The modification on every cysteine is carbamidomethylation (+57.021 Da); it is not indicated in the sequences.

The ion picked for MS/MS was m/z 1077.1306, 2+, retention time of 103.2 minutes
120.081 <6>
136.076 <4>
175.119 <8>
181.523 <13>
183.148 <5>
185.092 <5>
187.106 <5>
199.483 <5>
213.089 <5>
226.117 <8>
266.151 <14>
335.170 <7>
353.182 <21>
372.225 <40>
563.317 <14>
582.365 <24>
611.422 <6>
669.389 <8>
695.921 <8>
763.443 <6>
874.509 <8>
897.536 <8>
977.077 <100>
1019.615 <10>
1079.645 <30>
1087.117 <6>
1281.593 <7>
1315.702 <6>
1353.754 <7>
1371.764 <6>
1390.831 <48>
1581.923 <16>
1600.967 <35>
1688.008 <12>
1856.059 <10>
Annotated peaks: 372.225 = y(3)+ +PQK, 582.365 = y(5)+ +PL, 669.389 = y(6)+ +S, 1079.645 = y(10)+, 1390.831 = y(13)+ +PLT, 695.921 = y(13)++, 1600.967 = y(15)+ +PL, 1688.008 = y(16)+ +S, 1856.059 = y(18)+ +PA, 977.077 = y(19)++ +P, 763.443 = b(8)+, 1371.764 = b(14)+, 1353.754 = b(14)-H2O+, 185.092 = internal SP, 226.117 = internal PQ, 266.151 = internal PPA, 353.182 = internal SPPA, 563.317 = internal PPASPL
Top hit: ISPPASPLPLTPSLLSPLPQK, 99%
Modified residues: none
Elemental formula: C101H169N23O28
Theoretical neutral mass: 2152.2507 Da
Intensity explained: 76%
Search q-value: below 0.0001
From protein: SAC3/GANP/THP3 conserved domain-containing protein (TGME49_211700, A0A125YXH3)
Position in protein: 927-947
Organism: Toxoplasma gondii
Measured neutral mass: 2152.247 Da

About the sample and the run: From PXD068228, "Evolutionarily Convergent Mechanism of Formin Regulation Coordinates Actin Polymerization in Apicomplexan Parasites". This one is from Toxoplasma gondii ME49. Experimental condition: strain: ME49; extract: in-gel tryptic digest. Protease for the digest: trypsin. Note that the instrument was Orbitrap Eclipse.